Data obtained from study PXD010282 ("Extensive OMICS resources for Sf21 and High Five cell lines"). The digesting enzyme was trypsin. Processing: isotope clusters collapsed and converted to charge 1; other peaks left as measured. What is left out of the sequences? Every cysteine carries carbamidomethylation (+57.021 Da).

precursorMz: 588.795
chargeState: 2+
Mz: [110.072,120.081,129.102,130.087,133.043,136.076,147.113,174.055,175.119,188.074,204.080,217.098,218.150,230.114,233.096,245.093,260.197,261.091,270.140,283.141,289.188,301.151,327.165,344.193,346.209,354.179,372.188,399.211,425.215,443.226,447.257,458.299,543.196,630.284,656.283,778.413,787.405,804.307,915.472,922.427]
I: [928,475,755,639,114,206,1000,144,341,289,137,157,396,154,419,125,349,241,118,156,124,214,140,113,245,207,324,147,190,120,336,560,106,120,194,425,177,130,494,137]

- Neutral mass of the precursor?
  The m/z less the proton mass (1.00728), all multiplied by 2, is 1175.575 Da.

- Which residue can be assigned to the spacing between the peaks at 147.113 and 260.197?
  Here the gap is 113.084, a match for leucine or isoleucine (L/I) with its residue mass of 113.084.

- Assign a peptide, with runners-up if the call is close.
    FNHGTSCLIK (99%)

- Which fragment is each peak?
  110.072 -> imm(H); 120.081 -> imm(F); 129.102 -> y1-H2O; 130.087 -> y1-NH3; 133.043 -> imm(C(cam)); 147.113 -> y1; 245.093 -> b2-NH3; 260.197 -> y2; 778.413 -> y7; 804.307 -> b7; 915.472 -> y8

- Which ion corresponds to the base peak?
  That's y1 at m/z 147.113, in other words the last residue (K), charge 1+.